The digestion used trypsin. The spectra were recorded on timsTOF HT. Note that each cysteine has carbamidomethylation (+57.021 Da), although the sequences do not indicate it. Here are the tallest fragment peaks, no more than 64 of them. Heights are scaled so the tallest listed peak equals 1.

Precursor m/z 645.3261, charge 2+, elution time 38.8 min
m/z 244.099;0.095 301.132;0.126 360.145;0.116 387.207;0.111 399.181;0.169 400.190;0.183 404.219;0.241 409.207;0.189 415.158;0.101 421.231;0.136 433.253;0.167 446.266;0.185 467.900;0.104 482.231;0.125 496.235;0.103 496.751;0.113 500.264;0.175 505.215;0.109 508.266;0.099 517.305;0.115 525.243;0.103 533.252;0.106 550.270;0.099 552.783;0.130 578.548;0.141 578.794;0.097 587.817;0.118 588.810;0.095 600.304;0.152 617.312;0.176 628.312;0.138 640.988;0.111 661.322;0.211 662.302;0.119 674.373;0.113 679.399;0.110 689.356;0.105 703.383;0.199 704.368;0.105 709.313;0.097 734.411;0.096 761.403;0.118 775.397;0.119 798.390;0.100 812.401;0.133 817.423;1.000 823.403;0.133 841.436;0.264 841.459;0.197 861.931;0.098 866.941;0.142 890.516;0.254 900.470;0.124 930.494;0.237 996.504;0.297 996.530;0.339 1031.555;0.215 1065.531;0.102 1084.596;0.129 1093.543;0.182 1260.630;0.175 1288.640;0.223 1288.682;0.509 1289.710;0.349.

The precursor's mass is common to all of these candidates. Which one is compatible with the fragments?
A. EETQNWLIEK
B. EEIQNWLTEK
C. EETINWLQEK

EETINWLQEK, labeled C. Matches among the b and y ions: 3 for A, 1 for B and 8 for C.

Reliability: near certain
Ion assignments:
| m/z | ion |
|---|---|
| 817.423 | y6 |
| 404.219 | y3 |
| 930.494 | y7 |
| 1031.555 | y8 |
| 703.383 | y5 |
| 409.207 | y6²⁺ |
| 500.264 | y4-NH3 |
| 360.145 | b3 |
| 517.305 | y4 |